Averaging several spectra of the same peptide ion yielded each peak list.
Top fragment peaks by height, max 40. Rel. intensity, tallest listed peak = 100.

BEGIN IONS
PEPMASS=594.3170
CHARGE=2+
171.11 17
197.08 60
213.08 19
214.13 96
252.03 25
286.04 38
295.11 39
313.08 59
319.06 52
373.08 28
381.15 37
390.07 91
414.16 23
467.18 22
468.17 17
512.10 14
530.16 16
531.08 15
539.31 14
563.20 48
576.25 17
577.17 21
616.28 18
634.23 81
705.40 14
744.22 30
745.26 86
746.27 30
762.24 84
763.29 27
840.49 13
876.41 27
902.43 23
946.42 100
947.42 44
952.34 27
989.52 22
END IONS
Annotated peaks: y5 = 563.20; y6 +A = 634.23; y7 +Q = 762.24; y9 +AI = 946.42; y10^2 +L = 530.16; b3 +QLA = 313.08; y6-H2O = 616.28; b3-H2O = 295.11; b9-H2O = 952.34; a2 = 214.13; y7+i = 763.29; y9+i = 947.42
Likeliest peptide: QLAIQATEDAK
Confidence: 0.99
Elemental formula: C50H86N14O19
Calculated mass: 1186.6194 Da

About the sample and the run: In terms of species, the sample is from Zea mays. Spectra were acquired by HCD fragmentation. Low-resolution MS/MS; allow 0.5 m/z on fragment masses.